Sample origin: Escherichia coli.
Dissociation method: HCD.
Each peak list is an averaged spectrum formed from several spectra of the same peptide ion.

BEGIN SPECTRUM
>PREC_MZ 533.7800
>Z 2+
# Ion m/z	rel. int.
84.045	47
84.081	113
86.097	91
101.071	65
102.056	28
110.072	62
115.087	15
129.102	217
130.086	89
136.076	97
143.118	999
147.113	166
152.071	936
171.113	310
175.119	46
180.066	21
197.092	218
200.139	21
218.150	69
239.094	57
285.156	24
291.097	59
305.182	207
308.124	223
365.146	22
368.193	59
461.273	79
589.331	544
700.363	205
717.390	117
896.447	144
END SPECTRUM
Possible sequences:
1. AVY(+15.99)QGAGVSAK (99%)
Modified residues: oxidation on Y3 | Molecular formula: C46H75N13O16 | Intensity explained: 70% | Cleavages seen: 7 of 10 | Order taken from the database: A1-V2, G5-A6, G7-V8
Peak identities:
* 143.118 = a2
* 589.331 = y7
* 171.113 = b2
* 308.124 = int(Y(+15.99)Q)
* 129.102 = y1-H2O
* 305.182 = y3
* 700.363 = y8-NH3
* 147.113 = y1
* 896.447 = y9
* 717.390 = y8
* 84.081 = K-NH3 immonium
* 136.076 = Y immonium
* 130.086 = y1-NH3
* 461.273 = y5
* 218.150 = y2
* 101.071 = Q immonium
* 84.045 = Q-NH3 immonium
* 285.156 = int(GAGV)
* 365.146 = int(Y(+15.99)QG)
* 200.139 = y2-H2O